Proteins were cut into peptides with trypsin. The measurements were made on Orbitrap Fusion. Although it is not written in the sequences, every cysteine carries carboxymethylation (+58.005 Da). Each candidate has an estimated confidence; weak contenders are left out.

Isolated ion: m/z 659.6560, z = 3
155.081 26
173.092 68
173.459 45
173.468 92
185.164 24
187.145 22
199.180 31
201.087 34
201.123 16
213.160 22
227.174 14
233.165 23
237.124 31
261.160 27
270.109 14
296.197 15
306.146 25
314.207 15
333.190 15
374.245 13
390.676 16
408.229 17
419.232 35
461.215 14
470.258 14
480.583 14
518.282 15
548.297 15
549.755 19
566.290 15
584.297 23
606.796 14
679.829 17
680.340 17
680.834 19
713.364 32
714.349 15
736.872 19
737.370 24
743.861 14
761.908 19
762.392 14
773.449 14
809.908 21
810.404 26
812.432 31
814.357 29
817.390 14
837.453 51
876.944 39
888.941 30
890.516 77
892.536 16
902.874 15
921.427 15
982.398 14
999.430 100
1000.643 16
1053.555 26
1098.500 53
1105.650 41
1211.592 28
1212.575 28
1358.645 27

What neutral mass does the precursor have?
1975.946 Da, i.e. (m/z − 1.00728) × 3.

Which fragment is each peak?
173.092: a2, 201.087: b2, 270.109: b3-18, 306.146: SAF internal, 333.190: y2, 374.245: LFL internal, 408.229: FLF internal, 419.232: SAFL internal, 549.755: y9^2+, 584.297: y4, 679.829: y11^2+, 809.908: y13^2+, 810.404: y13^2+ isotope, 814.357: y6, 888.941: y15^2+, 982.398: y8-17, 999.430: y8, 1098.500: y9, 1211.592: y10, 1358.645: y11

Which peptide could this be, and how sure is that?
AESAFLFLVGQDDHNWK (very high, 99%)

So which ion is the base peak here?
Peak m/z 999.430 -> y8: the last 8 residues (GQDDHNWK), charge 1+.